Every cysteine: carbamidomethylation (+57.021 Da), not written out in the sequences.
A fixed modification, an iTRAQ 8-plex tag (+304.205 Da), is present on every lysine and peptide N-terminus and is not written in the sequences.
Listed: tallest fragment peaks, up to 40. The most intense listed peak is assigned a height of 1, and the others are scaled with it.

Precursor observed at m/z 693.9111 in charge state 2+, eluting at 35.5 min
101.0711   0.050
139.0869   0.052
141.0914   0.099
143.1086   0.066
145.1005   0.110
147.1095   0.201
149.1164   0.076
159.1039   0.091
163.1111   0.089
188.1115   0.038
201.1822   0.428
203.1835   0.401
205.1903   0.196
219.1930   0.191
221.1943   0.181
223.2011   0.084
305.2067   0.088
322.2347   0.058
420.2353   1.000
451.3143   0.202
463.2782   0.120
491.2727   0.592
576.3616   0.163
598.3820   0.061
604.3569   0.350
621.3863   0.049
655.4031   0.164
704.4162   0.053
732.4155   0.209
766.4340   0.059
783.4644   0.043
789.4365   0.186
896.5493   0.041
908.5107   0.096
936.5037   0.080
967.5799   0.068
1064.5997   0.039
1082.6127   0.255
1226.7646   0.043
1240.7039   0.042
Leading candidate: DALQGFK
Reliability: firm, 99%
Alternatives: none
Molecular formula: C49[13C]14H103N15[15N]2O17
Theoretical neutral mass: 1385.8128 Da
Error: -3.7 ppm
Bond coverage: 6 of 6
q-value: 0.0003
Stretches of unproven order: none
Labelled peaks: {"101.0711": "immonium Q", "420.2353": "b1", "451.3143": "y1", "463.2782": "a2", "491.2727": "b2", "576.3616": "a3", "598.3820": "y2", "604.3569": "b3", "655.4031": "y3", "704.4162": "a4", "732.4155": "b4", "766.4340": "y4-NH3", "783.4644": "y4", "789.4365": "b5", "896.5493": "y5", "908.5107": "a6", "936.5037": "b6", "967.5799": "y6"}

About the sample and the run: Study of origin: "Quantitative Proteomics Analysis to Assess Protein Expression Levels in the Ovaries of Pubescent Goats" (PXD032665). Origin (species): Capra hircus. The sample: strain: Anhui white goat; material: ovary; itraq mix: prepubertal and pubertal ovaries. Digestion was done with trypsin. The measurements were made on Q Exactive HF.